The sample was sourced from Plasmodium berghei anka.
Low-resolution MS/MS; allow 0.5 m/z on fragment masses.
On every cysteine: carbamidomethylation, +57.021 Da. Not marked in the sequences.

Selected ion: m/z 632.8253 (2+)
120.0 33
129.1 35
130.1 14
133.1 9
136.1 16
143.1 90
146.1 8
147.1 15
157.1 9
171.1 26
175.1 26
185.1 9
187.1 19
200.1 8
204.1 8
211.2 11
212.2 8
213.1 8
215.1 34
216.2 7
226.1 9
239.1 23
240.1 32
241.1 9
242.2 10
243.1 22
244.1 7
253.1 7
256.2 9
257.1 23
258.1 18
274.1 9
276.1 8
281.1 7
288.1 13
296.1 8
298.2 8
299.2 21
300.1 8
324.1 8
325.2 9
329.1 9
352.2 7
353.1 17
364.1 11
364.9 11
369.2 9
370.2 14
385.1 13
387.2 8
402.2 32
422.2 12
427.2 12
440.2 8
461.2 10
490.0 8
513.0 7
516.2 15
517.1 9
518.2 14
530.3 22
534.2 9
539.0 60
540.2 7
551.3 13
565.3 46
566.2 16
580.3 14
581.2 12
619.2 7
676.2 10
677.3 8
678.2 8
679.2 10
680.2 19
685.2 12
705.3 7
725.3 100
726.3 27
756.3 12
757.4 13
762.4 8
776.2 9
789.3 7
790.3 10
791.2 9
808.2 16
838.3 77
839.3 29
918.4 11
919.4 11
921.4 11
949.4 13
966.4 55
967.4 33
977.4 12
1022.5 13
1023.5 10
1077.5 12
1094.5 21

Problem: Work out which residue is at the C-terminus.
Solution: Residue: arginine (R).

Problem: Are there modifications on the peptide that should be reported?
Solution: Nope.

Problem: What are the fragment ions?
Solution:
  136.1 imm Y
  143.1 a2
  171.1 b2
  175.1 y1
  281.1 b3-H2O
  288.1 y2
  299.2 b3
  402.2 y3
  427.2 b4
  540.2 b5
  565.3 y4
  566.2 y4 iso1
  725.3 y5
  726.3 y5 iso1
  838.3 y6
  839.3 y6 iso1
  966.4 y7
  967.4 y7 iso1
  977.4 b8
  1094.5 y8

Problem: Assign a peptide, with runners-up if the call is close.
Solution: GIQQLCYNIR (0.99)

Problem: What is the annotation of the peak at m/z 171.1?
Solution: The peak at m/z 171.1 is b2: the first 2 residues (GI), charge 1+.

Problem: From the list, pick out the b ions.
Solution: b2, b3, b4, b5 and b8.